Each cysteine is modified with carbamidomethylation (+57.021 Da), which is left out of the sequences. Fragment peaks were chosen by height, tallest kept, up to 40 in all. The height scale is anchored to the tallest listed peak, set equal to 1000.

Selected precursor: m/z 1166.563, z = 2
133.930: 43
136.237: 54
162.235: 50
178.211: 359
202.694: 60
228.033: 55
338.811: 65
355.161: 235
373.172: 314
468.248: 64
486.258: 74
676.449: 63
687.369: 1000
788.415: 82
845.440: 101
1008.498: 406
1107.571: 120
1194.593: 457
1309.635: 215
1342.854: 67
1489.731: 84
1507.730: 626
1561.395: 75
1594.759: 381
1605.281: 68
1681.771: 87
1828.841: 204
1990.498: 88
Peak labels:
687.37,y6
788.42,y7
845.44,y8
1008.50,y9
1107.57,y10
1194.59,y11
1309.64,y12
1507.73,y14
1594.76,y15
1681.77,y16
1828.84,y17
1489.73,y14-H2O
373.17,b4-H2O
486.26,b5-H2O
Peptide call: TTTSIFSSPTN(+0.98)SVYGTPSNLEK [near certain, 99%]
Intensity explained: 76%
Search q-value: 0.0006
Neutral mass: 2331.111 Da

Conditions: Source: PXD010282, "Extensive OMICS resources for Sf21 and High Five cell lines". Species listed for the study: Spodoptera frugiperda and Trichoplusia ni. Conditions of this sample: strain: High Five; material: cells; extract: tryptic peptides, high pH reversed-phase prefractionated; method: MaxQuant Andromeda peak list, HCD FTMS. Proteolytic enzyme: trypsin. Multiply charged fragments may be listed at their singly charged m/z, since the data were charge-deconvoluted.